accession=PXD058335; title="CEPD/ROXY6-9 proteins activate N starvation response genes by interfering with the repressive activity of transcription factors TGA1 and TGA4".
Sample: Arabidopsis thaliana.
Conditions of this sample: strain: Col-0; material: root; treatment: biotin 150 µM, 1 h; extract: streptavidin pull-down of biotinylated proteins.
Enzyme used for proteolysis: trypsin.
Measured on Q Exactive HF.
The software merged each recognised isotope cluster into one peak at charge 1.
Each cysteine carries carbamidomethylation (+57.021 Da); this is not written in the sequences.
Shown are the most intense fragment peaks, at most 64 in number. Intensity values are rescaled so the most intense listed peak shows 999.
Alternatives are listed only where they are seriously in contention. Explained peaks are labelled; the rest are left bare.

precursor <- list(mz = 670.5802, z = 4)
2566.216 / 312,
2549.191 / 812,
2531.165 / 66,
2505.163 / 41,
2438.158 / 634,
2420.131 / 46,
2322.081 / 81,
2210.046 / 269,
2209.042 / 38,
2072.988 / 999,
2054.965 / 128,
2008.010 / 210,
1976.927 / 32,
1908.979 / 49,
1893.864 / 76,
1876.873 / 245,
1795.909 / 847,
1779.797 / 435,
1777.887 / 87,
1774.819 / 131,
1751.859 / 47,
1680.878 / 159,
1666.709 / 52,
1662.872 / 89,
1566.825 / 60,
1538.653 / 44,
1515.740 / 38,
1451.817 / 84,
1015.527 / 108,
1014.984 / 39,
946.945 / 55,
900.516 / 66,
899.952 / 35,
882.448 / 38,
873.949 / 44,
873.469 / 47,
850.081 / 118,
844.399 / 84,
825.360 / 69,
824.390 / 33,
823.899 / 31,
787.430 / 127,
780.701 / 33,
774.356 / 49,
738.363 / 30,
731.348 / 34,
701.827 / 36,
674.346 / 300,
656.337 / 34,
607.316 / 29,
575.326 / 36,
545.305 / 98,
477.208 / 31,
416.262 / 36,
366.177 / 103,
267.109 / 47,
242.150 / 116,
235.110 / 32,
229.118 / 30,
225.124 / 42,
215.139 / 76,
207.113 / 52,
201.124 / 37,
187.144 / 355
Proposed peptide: unassigned